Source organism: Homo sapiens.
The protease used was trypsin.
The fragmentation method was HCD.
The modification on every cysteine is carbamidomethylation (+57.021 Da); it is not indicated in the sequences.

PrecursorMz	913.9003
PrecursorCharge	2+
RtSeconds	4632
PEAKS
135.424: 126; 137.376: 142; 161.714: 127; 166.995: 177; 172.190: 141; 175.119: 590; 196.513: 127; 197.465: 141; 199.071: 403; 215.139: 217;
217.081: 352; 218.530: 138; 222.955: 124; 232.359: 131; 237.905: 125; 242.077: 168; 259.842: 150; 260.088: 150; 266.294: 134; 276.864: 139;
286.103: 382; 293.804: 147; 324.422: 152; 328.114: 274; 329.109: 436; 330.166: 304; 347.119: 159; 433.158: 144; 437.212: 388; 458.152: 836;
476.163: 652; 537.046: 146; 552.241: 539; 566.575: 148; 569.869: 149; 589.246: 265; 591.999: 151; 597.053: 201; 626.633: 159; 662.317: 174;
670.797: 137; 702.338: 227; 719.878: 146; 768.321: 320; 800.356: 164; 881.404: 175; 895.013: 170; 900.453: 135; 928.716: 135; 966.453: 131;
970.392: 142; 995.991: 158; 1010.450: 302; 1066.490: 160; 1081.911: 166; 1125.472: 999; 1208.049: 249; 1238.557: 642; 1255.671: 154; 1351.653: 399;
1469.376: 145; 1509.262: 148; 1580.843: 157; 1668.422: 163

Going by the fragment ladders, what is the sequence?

The precursor m/z of 913.9003 at charge 2+ translates to a neutral mass of 1825.786 Da.

Starting from water plus a proton (19.018), the y series reads from the C-terminus:
y1 175.119: +156.101 = R
y3 437.212: +262.093 = possibly D + F, or M + M
y4 552.241: +115.029 = D
y6 768.321: +216.080 = possibly D + T, or E + S
y7 881.404: +113.083 = L/I
y8 1010.450: +129.046 = E
y9 1125.472: +115.022 = D
y10 1238.557: +113.085 = L/I
y11 1351.653: +113.096 = L/I
Last y ion to whole peptide (MH+): 475.14 = an unread stretch

b ions read from the N-terminal end; the starting point is a proton (1.007):
b2 260.088: +259.081 = possibly C(+57.02) + V, or M + Q
b3 347.119: +87.031 = S
b4 476.163: +129.044 = E
b5 589.246: +113.083 = L/I
b6 702.338: +113.092 = L/I

From these steps alone: <259.081>SELLDEL<216.080>D<262.093>R. L = Leu or Ile.

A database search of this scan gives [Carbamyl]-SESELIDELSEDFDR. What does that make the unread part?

[Carbamyl]-SE weighs 259.080, for the gap of 259.081.
SE weighs 216.075, for the gap of 216.080.
FD weighs 262.095, for the gap of 262.093.
Peptide mass: 1825.785 Da (calculated).

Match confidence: firm
Fragment matches:
y9 1125.47
b4-H2O 458.15
b4 476.16
y10 1238.56
y1 175.12
y4 552.24
b3-H2O 329.11
internal-ES-H2O 199.07
y11 1351.65
y3 437.21
internal-ES 217.08
y6 768.32
internal-SEL 330.17
y8 1010.45
b5 589.25
b6 702.34
y7 881.40
b2-H2O 242.08
b3 347.12
b2 260.09